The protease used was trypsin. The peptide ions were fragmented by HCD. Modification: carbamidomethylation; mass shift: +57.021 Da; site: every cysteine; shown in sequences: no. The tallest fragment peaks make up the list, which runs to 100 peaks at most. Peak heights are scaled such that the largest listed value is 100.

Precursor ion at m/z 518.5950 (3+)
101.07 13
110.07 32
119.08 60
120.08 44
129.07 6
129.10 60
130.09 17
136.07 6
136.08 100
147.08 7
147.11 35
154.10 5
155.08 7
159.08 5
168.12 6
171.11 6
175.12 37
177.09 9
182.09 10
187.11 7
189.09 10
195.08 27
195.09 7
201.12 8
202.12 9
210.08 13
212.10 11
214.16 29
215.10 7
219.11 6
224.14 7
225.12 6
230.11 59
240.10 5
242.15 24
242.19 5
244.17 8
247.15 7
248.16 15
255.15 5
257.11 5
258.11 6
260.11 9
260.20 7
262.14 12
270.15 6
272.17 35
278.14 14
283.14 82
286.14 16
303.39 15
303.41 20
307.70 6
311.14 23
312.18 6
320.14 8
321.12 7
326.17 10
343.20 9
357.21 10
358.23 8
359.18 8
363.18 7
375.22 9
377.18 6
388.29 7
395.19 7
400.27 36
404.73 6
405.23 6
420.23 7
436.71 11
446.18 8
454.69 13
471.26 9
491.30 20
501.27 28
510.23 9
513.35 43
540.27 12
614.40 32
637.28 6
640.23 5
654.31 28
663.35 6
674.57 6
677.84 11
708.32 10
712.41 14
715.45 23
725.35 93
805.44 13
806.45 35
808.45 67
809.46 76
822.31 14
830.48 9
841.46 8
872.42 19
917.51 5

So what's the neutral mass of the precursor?
First m/z − 1.00728, then × 3: 1552.763 Da.

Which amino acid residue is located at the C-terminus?
Arginine, R.

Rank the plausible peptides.
  QAHGENSDTTLKPR: 0.99

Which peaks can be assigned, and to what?
513.35 = y4 | 175.12 = y1 | 400.27 = y3 | 272.17 = y2 | 110.07 = immonium H | 614.40 = y5 | 715.45 = y6 | 822.31 = b8-NH3 | 101.07 = a1 | 677.84 = y12++ | 182.09 = b2-H2O | 830.48 = y7 | 358.23 = y6++ | 320.14 = b3-NH3 | 307.70 = y5++ | 917.51 = y8 | 255.15 = y2-NH3

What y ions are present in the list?
y1, y2, y3, y4, y5, y6, y7, y8 and y12.

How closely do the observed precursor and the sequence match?
m/z calculated: 518.5937. Resulting error: +2.4 ppm.